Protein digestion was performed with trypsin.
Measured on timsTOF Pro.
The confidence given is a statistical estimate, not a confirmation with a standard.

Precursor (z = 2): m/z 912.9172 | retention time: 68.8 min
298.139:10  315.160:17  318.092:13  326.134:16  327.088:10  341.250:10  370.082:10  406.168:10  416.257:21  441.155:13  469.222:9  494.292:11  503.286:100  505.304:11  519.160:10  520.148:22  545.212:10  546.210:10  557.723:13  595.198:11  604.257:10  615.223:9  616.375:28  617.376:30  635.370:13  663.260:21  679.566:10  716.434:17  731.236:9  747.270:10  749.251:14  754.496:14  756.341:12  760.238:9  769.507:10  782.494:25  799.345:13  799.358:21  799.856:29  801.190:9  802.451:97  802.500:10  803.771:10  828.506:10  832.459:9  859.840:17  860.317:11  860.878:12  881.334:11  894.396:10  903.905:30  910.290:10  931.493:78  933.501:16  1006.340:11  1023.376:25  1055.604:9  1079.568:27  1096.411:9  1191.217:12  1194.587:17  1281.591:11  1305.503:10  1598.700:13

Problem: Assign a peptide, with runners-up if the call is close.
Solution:
1. NISDDSDFEWLSQLR [secure, 99%]

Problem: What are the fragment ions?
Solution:
b3-17: 298.139
b3: 315.160
internal-SDD: 318.092
y3: 416.257
y4: 503.286
b5: 545.212
b6-17: 615.223
y5: 616.375
b7: 747.270
y13^2: 799.358
y13^2+i: 799.856
y6: 802.451
precursor-18^2: 903.905
y7: 931.493
b9-17: 1006.340
b9: 1023.376
b11-17: 1305.503